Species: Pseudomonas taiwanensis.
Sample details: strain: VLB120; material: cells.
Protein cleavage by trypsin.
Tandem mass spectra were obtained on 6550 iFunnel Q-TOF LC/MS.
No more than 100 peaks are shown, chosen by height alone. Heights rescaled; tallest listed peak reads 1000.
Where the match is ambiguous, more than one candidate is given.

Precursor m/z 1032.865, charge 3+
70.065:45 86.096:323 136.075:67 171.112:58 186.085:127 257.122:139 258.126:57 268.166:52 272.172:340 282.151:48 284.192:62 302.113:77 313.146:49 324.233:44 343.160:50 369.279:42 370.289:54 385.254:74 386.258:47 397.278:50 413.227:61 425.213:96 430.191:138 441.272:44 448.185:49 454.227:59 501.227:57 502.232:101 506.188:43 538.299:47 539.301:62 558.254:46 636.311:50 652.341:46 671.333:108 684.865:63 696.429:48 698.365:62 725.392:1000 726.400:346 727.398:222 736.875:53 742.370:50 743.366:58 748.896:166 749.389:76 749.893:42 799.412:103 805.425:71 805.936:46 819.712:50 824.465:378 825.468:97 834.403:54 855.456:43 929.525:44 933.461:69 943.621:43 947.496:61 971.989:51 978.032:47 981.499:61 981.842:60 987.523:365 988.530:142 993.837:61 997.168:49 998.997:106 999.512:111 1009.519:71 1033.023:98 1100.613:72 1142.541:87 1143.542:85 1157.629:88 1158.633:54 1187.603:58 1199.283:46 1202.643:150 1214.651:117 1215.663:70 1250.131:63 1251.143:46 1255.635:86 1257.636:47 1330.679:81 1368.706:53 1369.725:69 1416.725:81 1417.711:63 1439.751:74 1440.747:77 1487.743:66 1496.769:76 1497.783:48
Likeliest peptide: GQAPALNFEDVLLAGLASDGGLYVPENLPR [0.99]
Modified residues: none
Chemical formula: C139H218N36O44
Share of listed intensity explained: 62%
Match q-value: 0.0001
Precursor neutral mass: 3095.573 Da
Residues whose order the peaks leave open: G1-Q2, P4-A5, E9-V11, S18-D19, P25-N27, P29-R30
Matched peaks: 725.392 = y6, 824.465 = y7, 987.523 = y8, 726.400 = y6 isotope, 272.172 = y2, 86.096 = immonium L/I, 727.398 = y6 2nd isotope, 988.530 = y8 isotope, 257.122 = b3, 186.085 = b2, 1214.651 = y11, 799.412 = b8, 825.468 = y7 isotope, 425.213 = b5, 1157.629 = y10, 1142.541 = b11, 1255.635 = b12, 1143.542 = b11 isotope, 1416.725 = y13, 1440.747 = b14 isotope, 1496.769 = b15, 1439.751 = b14, 385.254 = y3, 1100.613 = y9, 1215.663 = y11 isotope, 136.075 = immonium Y, 1487.743 = y14, 947.496 = y27+++, 454.227 = PENL internal, 171.112 = GL internal, 258.126 = b3 isotope, 1158.633 = y10 isotope, 1368.706 = b13, 343.160 = DGGL internal, 397.278 = VLLA internal, 1497.783 = b15 isotope, 538.299 = b6, 978.032 = y19++, 652.341 = b7, 70.065 = immonium P, 441.272 = DVLL internal, 506.188 = NFED internal